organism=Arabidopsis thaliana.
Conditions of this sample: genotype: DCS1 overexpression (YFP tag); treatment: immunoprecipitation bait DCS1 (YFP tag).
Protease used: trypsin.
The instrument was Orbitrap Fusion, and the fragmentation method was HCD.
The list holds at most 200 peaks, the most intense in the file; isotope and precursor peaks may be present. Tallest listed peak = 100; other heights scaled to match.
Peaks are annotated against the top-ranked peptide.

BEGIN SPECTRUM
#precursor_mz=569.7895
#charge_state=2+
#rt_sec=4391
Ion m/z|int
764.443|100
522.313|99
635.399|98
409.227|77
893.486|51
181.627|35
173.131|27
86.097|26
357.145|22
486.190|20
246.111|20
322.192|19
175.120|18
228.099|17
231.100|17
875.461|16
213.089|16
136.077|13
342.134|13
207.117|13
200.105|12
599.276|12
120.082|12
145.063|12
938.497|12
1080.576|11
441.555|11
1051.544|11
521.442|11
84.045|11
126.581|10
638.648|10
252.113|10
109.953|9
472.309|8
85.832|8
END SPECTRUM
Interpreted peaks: 175.120 (y1+) | 322.192 (y2+) | 409.227 (y3+) | 522.313 (y4+) | 635.399 (y5+) | 764.443 (y6+) | 893.486 (y7+) | 1051.544 (y9+) | 145.063 (b2+) | 246.111 (b3+) | 228.099 (b3-H2O+) | 357.145 (b4-H2O+) | 486.190 (b5-H2O+) | 599.276 (b6-H2O+) | 213.089 (int. TE-H2O) | 231.100 (int. TE) | 84.045 (immonium E-H2O) | 86.097 (immonium L/I) | 120.082 (immonium F)
Likeliest peptide: SGTEELLSFR
Confidence: almost certain
Not ruled out: none
PTMs: none
Molecular formula: C49H79N13O18
Calculated monoisotopic mass: 1137.5666 Da
Mass error: -1.9 ppm
Share of listed intensity explained: 74%
Backbone bonds with an ion: 9 of 9
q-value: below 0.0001